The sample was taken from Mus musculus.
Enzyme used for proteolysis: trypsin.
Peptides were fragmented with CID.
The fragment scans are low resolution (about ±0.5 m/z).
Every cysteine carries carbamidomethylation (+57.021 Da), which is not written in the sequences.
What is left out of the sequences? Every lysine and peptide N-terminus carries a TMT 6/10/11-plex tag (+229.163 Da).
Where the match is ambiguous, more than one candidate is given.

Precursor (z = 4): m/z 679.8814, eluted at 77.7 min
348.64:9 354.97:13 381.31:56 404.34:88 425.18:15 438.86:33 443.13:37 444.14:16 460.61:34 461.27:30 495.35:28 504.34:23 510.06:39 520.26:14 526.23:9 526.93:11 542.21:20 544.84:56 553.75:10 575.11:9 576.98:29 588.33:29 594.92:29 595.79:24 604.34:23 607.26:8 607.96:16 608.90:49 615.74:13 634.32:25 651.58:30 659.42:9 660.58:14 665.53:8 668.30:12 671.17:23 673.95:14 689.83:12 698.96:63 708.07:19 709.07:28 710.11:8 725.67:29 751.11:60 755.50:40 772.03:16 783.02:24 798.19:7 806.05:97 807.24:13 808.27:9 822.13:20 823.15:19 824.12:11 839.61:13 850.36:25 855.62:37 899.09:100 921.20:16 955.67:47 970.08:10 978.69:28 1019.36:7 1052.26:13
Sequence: NVVHQLSVTLEDLYN[Deamidated]GATRK
Certainty: very high
PTMs: deamidation on N15
Mass error: +0.1 ppm
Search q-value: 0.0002
Protein: DnaJ homolog subfamily A member 1 (Dnaja1, P63037)
Measured neutral mass: 2715.496 Da
Assignments:
y5²⁺	381.31
b5²⁺	404.34
b2-H2O	425.18
y6²⁺	438.86
b2	443.13
b7²⁺ or y11³⁺	504.34
b3	542.21
y8²⁺	576.98
b9²⁺	604.34
y10²⁺	698.96
b11²⁺	725.67
y11²⁺	755.50
b12²⁺	783.02
y12²⁺	806.05
b13²⁺	839.61
y13²⁺	855.62
y14²⁺	899.09
b14²⁺	921.20
y15²⁺	955.67
b15²⁺	978.69
y16²⁺	1019.36